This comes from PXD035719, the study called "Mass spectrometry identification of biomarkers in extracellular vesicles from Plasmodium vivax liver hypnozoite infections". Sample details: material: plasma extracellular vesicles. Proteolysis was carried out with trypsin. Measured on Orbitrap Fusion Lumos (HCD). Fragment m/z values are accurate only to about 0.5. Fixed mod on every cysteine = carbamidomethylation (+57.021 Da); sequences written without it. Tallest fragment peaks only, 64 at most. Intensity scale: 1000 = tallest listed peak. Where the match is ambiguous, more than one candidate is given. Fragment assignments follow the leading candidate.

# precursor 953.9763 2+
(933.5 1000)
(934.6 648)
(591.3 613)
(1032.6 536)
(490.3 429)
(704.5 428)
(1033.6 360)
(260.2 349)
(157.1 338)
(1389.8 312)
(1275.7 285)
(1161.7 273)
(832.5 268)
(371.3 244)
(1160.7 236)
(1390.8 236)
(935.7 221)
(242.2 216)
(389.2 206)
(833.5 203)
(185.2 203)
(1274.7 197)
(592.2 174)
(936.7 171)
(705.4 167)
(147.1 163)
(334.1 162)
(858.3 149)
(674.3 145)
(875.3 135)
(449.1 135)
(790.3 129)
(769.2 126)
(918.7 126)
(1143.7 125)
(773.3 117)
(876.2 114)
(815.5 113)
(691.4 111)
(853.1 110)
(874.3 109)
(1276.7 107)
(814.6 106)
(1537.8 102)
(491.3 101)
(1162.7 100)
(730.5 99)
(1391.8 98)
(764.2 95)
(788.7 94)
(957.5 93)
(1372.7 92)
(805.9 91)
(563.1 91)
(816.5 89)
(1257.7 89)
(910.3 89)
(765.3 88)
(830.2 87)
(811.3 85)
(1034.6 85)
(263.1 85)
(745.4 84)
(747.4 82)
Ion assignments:
| m/z | ion |
|---|---|
| 933.5 | y8 |
| 934.6 | y8 isotope |
| 591.3 | y5 |
| 1032.6 | y9 |
| 490.3 | y4 |
| 704.5 | y6 |
| 1033.6 | y9 isotope |
| 260.2 | y2 |
| 157.1 | a2 |
| 1389.8 | y12 |
| 832.5 | y7 |
| 371.3 | b4 or y3-H2O |
| 1160.7 | y10 |
| 1390.8 | y12 isotope |
| 242.2 | b3 |
| 389.2 | y3 |
| 185.2 | b2 |
| 1274.7 | y11 |
| 592.2 | y5 isotope |
| 705.4 | y6 isotope |
| 147.1 | y1 |
| 858.3 | b8-NH3 |
| 875.3 | b8 |
| 918.7 | y16++ |
| 1143.7 | y10-NH3 |
| 815.5 | y7-NH3 |
| 491.3 | y4 isotope |
| 957.5 | b9-NH3 |
| 1372.7 | y12-NH3 |
| 1257.7 | y11-NH3 |
| 747.4 | b7 |
Plausible peptides:
#1 AIGEM[+15.9949]DNQVTQLTTELK (confidence 0.99)
Mods: oxidation on M5
Error: +1.4 ppm
Observed mass: 1905.938 Da
Order taken from the database: E4-M5